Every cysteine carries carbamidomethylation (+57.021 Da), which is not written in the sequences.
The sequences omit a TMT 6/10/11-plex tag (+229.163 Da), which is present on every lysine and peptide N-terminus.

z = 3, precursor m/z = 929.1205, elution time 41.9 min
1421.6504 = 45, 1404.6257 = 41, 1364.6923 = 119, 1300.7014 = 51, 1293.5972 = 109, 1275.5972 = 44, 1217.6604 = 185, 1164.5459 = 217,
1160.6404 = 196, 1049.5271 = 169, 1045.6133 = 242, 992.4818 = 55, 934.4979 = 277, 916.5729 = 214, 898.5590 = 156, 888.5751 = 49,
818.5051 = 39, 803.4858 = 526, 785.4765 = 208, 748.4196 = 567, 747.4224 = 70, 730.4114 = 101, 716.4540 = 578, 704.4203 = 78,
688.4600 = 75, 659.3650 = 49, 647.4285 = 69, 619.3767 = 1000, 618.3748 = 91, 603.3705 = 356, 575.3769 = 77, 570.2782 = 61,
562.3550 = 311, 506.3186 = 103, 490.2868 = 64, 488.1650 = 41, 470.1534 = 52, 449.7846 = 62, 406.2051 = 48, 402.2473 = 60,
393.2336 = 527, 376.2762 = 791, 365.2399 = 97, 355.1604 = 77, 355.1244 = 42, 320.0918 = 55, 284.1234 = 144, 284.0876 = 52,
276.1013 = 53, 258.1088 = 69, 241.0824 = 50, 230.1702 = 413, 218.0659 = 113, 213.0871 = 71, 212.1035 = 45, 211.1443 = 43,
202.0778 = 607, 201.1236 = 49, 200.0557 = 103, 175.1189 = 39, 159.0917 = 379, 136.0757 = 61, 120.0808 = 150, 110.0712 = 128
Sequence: YPIISIEDGM[Oxidation]QEDDWEGWK 0.99
PTMs: oxidation on M10
Chemical formula: C120[13C]8H187N25[15N]2O40S
Theoretical neutral mass: 2784.3358 Da
Mass error: +1.4 ppm
Measured neutral mass: 2784.340 Da
Peak annotations: imm. Y at 136.0757 | imm. W at 159.0917 | internal IS at 201.1236 | internal PI at 211.1443 | whole tag at 230.1702 | internal QE at 258.1088 | internal M[Oxidation]Q at 276.1013 | internal DGM[Oxidation] at 320.0918 | a1 at 365.2399 | y1 at 376.2762 | b1 at 393.2336 | internal QEDD at 488.1650 | b2 at 490.2868 | y2 at 562.3550 | a3 at 575.3769 | b3 at 603.3705 | y3 at 619.3767 | a4 at 688.4600 | b4 at 716.4540 | y4-H2O at 730.4114 | y4 at 748.4196 | b5-H2O at 785.4765 | b5 at 803.4858 | a6 at 888.5751 | b6-H2O at 898.5590 | b6 at 916.5729 | y5 at 934.4979 | b7 at 1045.6133 | y6 at 1049.5271 | b8 at 1160.6404 | y7 at 1164.5459 | b9 at 1217.6604 | y8 at 1293.5972 | b10-CH4SO at 1300.7014 | b10 at 1364.6923 | y9-NH3 at 1404.6257 | y9 at 1421.6504

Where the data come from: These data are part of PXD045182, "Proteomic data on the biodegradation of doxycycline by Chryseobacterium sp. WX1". Derived from Chryseobacterium sp. P567. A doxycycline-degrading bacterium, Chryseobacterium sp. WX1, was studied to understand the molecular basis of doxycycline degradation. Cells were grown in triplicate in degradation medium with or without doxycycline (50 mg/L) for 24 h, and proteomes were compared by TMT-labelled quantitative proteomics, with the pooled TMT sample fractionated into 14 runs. The protein sample was treated with trypsin for digestion. The instrument was Orbitrap Exploris 480, and the fragmentation method was HCD.